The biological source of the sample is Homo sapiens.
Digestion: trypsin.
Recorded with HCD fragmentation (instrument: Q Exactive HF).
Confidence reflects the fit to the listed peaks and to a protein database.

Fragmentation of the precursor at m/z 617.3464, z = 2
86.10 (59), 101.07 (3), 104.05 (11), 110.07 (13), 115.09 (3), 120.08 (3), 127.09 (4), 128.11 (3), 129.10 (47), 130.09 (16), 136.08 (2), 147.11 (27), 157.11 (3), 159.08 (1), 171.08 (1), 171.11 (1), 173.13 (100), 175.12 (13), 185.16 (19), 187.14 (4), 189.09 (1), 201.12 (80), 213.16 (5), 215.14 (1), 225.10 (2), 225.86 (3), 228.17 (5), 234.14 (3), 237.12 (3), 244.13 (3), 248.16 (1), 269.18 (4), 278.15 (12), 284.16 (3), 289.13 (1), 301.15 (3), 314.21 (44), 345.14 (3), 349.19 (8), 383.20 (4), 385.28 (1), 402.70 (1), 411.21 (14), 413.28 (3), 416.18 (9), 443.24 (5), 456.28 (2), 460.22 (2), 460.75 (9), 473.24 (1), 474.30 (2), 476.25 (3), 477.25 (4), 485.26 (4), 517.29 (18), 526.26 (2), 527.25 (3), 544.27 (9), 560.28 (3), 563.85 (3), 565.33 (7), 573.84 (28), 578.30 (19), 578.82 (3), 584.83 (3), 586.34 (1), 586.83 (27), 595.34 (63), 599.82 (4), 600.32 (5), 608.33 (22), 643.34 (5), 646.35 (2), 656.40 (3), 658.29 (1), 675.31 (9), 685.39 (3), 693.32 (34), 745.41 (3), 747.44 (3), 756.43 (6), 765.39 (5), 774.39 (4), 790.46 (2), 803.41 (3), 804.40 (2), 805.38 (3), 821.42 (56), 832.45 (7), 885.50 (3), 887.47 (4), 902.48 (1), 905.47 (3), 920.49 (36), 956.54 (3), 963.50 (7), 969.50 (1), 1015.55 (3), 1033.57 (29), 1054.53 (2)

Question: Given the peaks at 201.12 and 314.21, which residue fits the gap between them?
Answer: A gap of 113.09 fits leucine or isoleucine (L/I), residue mass 113.08.

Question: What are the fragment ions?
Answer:
147.11 → y1
278.15 → y2
349.19 → y3
477.25 → y4
578.30 → y5
693.32 → y6
821.42 → y7
411.21 → y7++
920.49 → y8
460.75 → y8++
1033.57 → y9
517.29 → y9++
201.12 → b2
314.21 → b3
413.28 → b4
656.40 → b6
885.50 → b8
956.54 → b9
129.10 → y1-H2O
130.09 → y1-NH3
460.22 → y4-NH3
560.28 → y5-H2O
675.31 → y6-H2O
803.41 → y7-H2O
402.70 → y7-NH3++
902.48 → y8-H2O
1015.55 → y9-H2O
173.13 → a2
385.28 → a4
185.16 → int. LV-CO
213.16 → int. LV
228.17 → int. VK
244.13 → int. KD
301.15 → int. TQA
345.14 → int. DTQ
416.18 → int. DTQA
456.28 → int. LVKD
473.24 → int. KDTQ
86.10 → immonium L/I
101.07 → immonium Q
104.05 → immonium M

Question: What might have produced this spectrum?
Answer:
1) SILVKDTQAMK [very strong]

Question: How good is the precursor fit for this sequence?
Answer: Calculated m/z: 617.3472; error: -1.3 ppm.